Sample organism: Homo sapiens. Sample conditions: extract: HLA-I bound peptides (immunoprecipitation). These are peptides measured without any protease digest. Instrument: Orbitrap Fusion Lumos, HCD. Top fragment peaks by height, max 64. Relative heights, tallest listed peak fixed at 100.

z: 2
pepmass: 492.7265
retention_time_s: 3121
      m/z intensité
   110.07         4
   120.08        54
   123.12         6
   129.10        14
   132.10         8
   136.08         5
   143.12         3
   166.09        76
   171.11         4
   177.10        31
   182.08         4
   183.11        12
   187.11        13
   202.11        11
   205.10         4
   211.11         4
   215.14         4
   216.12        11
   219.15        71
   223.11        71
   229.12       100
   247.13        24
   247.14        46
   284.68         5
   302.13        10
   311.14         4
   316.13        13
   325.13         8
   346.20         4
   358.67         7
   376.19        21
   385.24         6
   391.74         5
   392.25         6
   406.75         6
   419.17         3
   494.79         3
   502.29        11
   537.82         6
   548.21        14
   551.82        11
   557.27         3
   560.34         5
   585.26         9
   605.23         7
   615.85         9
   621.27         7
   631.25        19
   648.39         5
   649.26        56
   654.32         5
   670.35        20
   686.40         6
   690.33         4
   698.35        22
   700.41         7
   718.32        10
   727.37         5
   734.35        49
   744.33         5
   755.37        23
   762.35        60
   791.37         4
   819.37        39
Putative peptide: RDM[Oxidation]ETIGF
Conf.: 99%
Chemical formula: C41H65N11O15S; Theoretical neutral mass: 983.4382 Da; Error: +0.2 ppm; Bond coverage: 5 of 7; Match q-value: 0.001; Source protein: Calpain-1 catalytic subunit (CAPN1, P07384); Protein positions: 436-443; Species: Homo sapiens; Measured neutral mass: 983.438 Da; Residues whose order the peaks leave open: R1-M3
Peaks accounted for: 120.08 (immonium F) | 166.09 (y1) | 205.10 (y2-H2O) | 223.11 (y2) | 316.13 (b5-H2O++) | 325.13 (b5++) | 419.17 (b3) | 548.21 (b4) | 585.26 (b5-CH4SO) | 621.27 (a5) | 631.25 (b5-H2O) | 649.26 (b5) | 698.35 (b6-CH4SO) | 734.35 (a6) | 744.33 (b6-H2O) | 755.37 (b7-CH4SO) | 762.35 (b6) | 791.37 (a7) | 819.37 (b7)